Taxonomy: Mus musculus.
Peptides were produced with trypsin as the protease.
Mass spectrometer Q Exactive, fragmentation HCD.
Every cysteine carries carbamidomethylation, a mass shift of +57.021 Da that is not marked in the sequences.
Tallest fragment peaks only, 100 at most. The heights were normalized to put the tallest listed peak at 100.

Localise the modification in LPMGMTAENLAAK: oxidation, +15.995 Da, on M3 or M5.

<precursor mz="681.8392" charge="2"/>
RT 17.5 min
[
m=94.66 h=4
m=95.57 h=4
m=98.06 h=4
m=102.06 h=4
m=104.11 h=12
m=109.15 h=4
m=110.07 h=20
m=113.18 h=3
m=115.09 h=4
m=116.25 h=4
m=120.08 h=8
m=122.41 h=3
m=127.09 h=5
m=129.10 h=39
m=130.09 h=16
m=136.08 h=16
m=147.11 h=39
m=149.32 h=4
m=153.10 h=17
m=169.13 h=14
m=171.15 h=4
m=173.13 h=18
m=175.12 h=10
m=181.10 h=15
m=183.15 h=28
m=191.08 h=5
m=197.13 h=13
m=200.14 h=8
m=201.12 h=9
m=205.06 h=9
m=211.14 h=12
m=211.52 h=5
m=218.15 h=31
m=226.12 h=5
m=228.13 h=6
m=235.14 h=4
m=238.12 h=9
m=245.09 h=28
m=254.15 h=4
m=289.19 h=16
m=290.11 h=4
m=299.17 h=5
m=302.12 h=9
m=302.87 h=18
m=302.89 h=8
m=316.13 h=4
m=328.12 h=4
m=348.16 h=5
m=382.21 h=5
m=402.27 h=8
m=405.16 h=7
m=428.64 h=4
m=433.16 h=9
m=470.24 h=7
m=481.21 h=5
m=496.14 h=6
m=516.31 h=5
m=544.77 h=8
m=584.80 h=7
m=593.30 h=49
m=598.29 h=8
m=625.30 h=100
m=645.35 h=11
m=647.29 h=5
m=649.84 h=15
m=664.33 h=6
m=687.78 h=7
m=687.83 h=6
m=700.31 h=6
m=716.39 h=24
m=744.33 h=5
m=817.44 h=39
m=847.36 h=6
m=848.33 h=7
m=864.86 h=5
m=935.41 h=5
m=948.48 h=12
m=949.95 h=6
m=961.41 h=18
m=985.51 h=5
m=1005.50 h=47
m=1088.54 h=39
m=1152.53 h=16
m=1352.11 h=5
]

The modification is on M3: LPM(ox)GMTAENLAAK. A modification at M3 accounts for y9 at 948.48 and y10 at 1005.50, whereas one at M5 does not.

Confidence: very high
Peak annotations:
625.30  y12²⁺
593.30  y12-CH4SO²⁺
1005.50  y10
147.11  y1
1088.54  y11-CH4SO
129.10  y1-H2O
817.44  y8
218.15  y2
183.15  a2
245.09  PM(ox) internal
716.39  y7
961.41  b9
1152.53  y11
289.19  y3
130.09  y1-NH3
649.84  precursor-CH4SO²⁺
948.48  y9
211.14  b2
645.35  y6
302.12  PM(ox)G internal
205.06  M(ox)G internal
433.16  PM(ox)GM internal
201.12  y2-NH3
200.14  y2-H2O
402.27  y4
847.36  b8
700.31  b7-H2O
228.13  NL internal
299.17  NLA internal
516.31  y5
647.29  b6
290.11  GMT internal
102.06  immonium E